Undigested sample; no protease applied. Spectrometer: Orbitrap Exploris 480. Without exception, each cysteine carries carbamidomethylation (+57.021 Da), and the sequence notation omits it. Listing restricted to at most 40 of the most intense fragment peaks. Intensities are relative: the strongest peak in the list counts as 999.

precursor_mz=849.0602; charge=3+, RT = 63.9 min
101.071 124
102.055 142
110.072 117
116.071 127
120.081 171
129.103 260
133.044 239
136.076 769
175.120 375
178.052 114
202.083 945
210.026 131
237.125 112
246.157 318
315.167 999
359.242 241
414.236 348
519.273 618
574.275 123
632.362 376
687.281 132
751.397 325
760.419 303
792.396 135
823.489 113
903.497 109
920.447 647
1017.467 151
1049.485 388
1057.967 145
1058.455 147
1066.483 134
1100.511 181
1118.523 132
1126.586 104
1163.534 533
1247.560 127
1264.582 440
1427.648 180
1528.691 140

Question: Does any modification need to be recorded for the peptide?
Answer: No modification to report.

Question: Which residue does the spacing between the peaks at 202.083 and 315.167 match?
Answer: Delta = 113.084; match: leucine or isoleucine (L/I) (residue mass 113.084).

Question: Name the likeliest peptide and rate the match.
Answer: SNLVCGTDGLTYTNECQLCLAR (99%)

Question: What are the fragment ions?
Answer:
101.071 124 immonium Q
102.055 142 immonium E
110.072 117 unassigned
116.071 127 unassigned
120.081 171 unassigned
129.103 260 unassigned
133.044 239 immonium C(cam)
136.076 769 immonium Y
175.120 375 y1
178.052 114 unassigned
202.083 945 b2
210.026 131 unassigned
237.125 112 unassigned
246.157 318 y2
315.167 999 b3
359.242 241 y3
414.236 348 b4
519.273 618 y4
574.275 123 unassigned
632.362 376 y5
687.281 132 unassigned
751.397 325 unassigned
760.419 303 y6
792.396 135 unassigned
823.489 113 unassigned
903.497 109 unassigned
920.447 647 y7
1017.467 151 b10
1049.485 388 y8
1057.967 145 unassigned
1058.455 147 unassigned
1066.483 134 unassigned
1100.511 181 b11-H2O
1118.523 132 b11
1126.586 104 unassigned
1163.534 533 y9
1247.560 127 y10-NH3
1264.582 440 y10
1427.648 180 y11
1528.691 140 y12

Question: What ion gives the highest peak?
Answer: Peak at m/z 315.167, assigned b3: the first 3 residues (SNL), charge 1+.

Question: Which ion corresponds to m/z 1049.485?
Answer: The signal at m/z 1049.485 is annotated y8: the last 8 residues (ECQLCLAR), charge 1+.